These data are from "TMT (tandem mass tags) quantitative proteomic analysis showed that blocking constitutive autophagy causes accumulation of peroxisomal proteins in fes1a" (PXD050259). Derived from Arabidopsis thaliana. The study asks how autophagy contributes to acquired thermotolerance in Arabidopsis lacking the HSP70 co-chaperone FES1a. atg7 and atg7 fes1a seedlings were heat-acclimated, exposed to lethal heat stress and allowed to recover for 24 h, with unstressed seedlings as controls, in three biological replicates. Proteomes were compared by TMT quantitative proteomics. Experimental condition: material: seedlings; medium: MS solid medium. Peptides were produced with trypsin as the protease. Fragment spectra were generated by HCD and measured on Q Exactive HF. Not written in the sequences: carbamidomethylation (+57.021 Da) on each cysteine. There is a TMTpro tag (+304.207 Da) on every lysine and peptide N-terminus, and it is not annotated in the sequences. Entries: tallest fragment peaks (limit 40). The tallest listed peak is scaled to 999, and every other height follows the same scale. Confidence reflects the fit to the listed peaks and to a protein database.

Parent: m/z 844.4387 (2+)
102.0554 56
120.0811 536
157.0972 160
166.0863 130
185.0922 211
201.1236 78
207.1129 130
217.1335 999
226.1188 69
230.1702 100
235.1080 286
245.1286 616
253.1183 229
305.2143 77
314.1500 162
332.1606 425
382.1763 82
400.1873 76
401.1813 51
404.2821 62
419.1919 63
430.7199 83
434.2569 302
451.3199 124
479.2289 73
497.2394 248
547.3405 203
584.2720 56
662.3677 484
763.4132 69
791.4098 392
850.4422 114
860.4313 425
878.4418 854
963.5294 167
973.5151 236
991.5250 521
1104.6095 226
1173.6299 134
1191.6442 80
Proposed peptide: ELDESLLSPFSF
Assignment confidence: 99%
PTMs: only the fixed ones; Bonds covered: 11 of 11; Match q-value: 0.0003; Precursor neutral mass: 1686.863 Da; Order taken from the database: none
Annotation: immonium E = 102.0554 | immonium F = 120.0811 | int(SP-CO) = 157.0972 | y1 = 166.0863 | int(SP) = 185.0922 | int(SL) = 201.1236 | int(PF-CO) = 217.1335 | y2-H2O = 235.1080 | int(PF) = 245.1286 | y2 = 253.1183 | tag ion = 305.2143 | int(SPF-H2O) = 314.1500 | int(SPF) = 332.1606 | y3-H2O = 382.1763 | y3 = 400.1873 | int(SPFS) = 419.1919 | b1 = 434.2569 | y4-H2O = 479.2289 | y4 = 497.2394 | b2 = 547.3405 | y5 = 584.2720 | b3 = 662.3677 | a4 = 763.4132 | b4 = 791.4098 | a5 = 850.4422 | b5-H2O = 860.4313 | b5 = 878.4418 | a6 = 963.5294 | b6-H2O = 973.5151 | b6 = 991.5250 | b7 = 1104.6095 | b8-H2O = 1173.6299 | b8 = 1191.6442